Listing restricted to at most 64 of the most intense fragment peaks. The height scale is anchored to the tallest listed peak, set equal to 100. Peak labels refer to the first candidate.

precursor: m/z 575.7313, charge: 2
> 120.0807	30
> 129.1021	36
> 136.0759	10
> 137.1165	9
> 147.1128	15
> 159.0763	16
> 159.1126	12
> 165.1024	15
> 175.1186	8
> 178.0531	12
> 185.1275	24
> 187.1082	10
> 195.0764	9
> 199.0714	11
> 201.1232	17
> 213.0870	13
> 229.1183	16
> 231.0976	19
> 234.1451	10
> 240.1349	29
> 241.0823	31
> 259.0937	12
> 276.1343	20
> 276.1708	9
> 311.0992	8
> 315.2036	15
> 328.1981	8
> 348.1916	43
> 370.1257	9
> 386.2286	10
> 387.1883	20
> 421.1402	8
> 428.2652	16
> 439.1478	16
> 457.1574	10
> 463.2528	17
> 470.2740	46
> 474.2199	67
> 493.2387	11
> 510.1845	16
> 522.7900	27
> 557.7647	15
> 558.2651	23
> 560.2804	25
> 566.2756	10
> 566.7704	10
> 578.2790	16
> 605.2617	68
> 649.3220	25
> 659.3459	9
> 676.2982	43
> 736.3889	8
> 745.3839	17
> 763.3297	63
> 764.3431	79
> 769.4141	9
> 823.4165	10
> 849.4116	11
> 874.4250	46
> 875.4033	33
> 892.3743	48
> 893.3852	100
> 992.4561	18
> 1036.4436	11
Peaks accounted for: 185.1275 [y1 +R(+10)] | 387.1883 [y3 +SD] | 474.2199 [y4 +S] | 605.2617 [y5 +M] | 676.2982 [y6 +A] | 763.3297 [y7 +S] | 892.3743 [y8 +E] | 259.0937 [b2 +EE] | 241.0823 [b2-H2O] | 370.1257 [b3-H2O] | 457.1574 [b4-H2O] | 231.0976 [a2] | 421.1402 [int MSSD]
Peptide: EEESAMSSDR(+10) (0.99)
PTMs: a heavy SILAC label on R10 | Precursor error: -0.3 ppm | Backbone bonds with an ion: 7 of 9 | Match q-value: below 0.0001 | From protein: Myosin phosphatase Rho-interacting protein (MPRIP, Q6WCQ1) | Protein positions: 245-254 | Organism: Homo sapiens | Order not fixed by the main ion series: S8-D9

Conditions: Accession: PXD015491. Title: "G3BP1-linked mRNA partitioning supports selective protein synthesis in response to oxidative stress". Sample organism: Homo sapiens. Sample details: strain: PC-3; material: cells; extract: streptavidin pull-down of APEX-biotinylated proteins; silac mix: light empty-vector APEX control and heavy APEX-G3BP1. Proteolysis: trypsin. How were the spectra acquired? On Orbitrap Fusion Lumos, using HCD.